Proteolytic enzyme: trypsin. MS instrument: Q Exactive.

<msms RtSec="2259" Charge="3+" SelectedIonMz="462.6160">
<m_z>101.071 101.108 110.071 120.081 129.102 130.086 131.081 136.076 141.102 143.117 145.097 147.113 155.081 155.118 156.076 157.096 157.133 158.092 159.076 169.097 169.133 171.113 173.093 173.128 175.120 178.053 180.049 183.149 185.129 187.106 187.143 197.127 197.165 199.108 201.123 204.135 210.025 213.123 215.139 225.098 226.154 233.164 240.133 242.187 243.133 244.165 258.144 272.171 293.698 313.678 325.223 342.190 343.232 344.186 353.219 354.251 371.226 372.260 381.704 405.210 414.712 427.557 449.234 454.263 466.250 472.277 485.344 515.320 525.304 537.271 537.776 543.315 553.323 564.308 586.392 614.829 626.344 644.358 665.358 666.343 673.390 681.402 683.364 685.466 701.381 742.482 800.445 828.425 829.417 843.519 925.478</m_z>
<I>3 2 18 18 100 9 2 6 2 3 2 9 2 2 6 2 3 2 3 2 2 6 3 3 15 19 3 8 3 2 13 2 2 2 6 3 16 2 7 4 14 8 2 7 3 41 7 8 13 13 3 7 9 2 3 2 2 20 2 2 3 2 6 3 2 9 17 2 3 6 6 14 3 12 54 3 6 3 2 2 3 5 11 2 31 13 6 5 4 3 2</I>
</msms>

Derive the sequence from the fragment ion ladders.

Given a precursor m/z of 462.6160 and a charge of 3+, the neutral mass equals 1384.826 Da.

y fragments, read from the C-terminus, starting with one water and one proton (19.018):
y1 147.113: +128.095 = K
y2 244.165: +97.052 = P
y3 372.260: +128.095 = K
y4 485.344: +113.084 = L/I
y5 586.392: +101.048 = T
y6 685.466: +99.074 = V
y7 742.482: +57.016 = G
y8 843.519: +101.037 = T
Difference between MH+ and the last y ion: 542.31 = residues left unassigned

b ladder as read from the N-terminus, with a proton (1.007) as the base:
b2 242.187: +241.180 = a gap (could be K + L/I, in either order)
b3 371.226: +129.039 = E
b4 472.277: +101.051 = T
b5 543.315: +71.038 = A
b6 644.358: +101.043 = T
b7 701.381: +57.023 = G
b8 800.445: +99.064 = V

Reading, N- to C-terminus: {241.180}ETATGVTLKPK (unresolved stretches are given as masses). Each L may be isoleucine.

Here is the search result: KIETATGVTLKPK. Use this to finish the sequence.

KI weighs 241.179, for the gap of 241.180.
The peptide's calculated mass is 1384.829 Da.

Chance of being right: 0.99
Peak labels:
- y(1) +K, 147.11
- y(2) +P, 244.17
- y(3) +K, 372.26
- y(4) +L, 485.34
- y(5) +T, 586.39
- y(5)^2, 293.70
- y(6) +V, 685.47
- y(6)^2, 343.23
- y(7) +G, 742.48
- y(8) +T, 843.52
- b(2) +KI, 242.19
- b(3) +E, 371.23
- b(4) +T, 472.28
- b(5) +A, 543.32
- b(6) +T, 644.36
- b(7) +G, 701.38
- b(8) +V, 800.45
- y(1)-H2O, 129.10
- y(1)-NH3, 130.09
- y(2)-H2O, 226.15
- y(3)-H2O, 354.25
- y(11)-NH3^2, 564.31
- b(3)-H2O, 353.22
- b(4)-H2O, 454.26
- b(5)-H2O, 525.30
- b(6)-H2O, 626.34
- b(6)-H2O^2, 313.68
- b(7)-H2O, 683.36
- b(7)-H2O^2, 342.19
- a(1), 101.11
- a(5), 515.32
- a(7), 673.39
- int. TG-CO, 131.08
- int. TA-CO, 145.10
- int. TA-H2O, 155.08
- int. GV, 157.10
- int. TG, 159.08
- int. TA, 173.09
- int. VT-CO, 173.13
- int. TL-CO, 187.14
- int. TL-H2O, 197.13
- int. VT, 201.12
- int. TL, 215.14
- int. TGV-H2O, 240.13
- int. IE, 243.13
- int. TGV, 258.14